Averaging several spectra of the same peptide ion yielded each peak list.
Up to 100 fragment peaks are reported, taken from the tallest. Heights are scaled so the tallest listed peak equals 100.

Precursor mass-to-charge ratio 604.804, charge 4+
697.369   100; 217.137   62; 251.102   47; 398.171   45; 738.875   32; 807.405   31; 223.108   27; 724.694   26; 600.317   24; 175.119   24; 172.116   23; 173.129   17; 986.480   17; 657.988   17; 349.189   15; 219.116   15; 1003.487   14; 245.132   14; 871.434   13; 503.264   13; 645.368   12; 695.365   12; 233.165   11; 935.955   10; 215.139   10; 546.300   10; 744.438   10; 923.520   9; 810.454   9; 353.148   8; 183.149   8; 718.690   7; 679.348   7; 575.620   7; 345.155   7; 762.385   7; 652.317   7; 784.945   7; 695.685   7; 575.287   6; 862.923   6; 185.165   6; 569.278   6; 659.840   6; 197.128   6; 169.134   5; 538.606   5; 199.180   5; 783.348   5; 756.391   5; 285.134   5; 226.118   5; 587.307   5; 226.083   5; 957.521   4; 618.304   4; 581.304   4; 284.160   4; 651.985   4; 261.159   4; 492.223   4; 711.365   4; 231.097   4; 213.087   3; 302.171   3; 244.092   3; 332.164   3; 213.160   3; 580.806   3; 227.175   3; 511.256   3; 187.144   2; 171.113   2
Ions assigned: 175.119 [y1 +R] | 580.806 [y9^2] | 659.840 [y11^2 +AS] | 695.365 [y12^2 +A] | 738.875 [y13^2 +S] | 807.405 [y14^2 +H] | 538.606 [y14^3] | 871.434 [y15^2 +Q] | 935.955 [y16^2 +E] | 986.480 [y17^2 +T] | 657.988 [y17^3] | 695.685 [y18^3 +L] | 724.694 [y19^3 +S] | 762.385 [y20^3 +L] | 245.132 [b2 +ML] | 332.164 [b3 +S] | 546.300 [b5 +LT] | 862.923 [y15-17^2] | 217.137 [a2] | 284.160 [int. SLT-18] | 302.171 [int. SLT]
Possible peptides: {"MLSLTEQHSAASPLRDEFIDR": "very high"}
Chemical formula: C103H166N30O35S
Theoretical neutral mass: 2415.1853 Da
Matched intensity: 35%
From protein: Protein nucleotidyltransferase SelO (selO, P77649)
Position in protein: 366-386
Protein's organism: Escherichia coli

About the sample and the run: Sample source (organism): Escherichia coli. Dissociation method: HCD.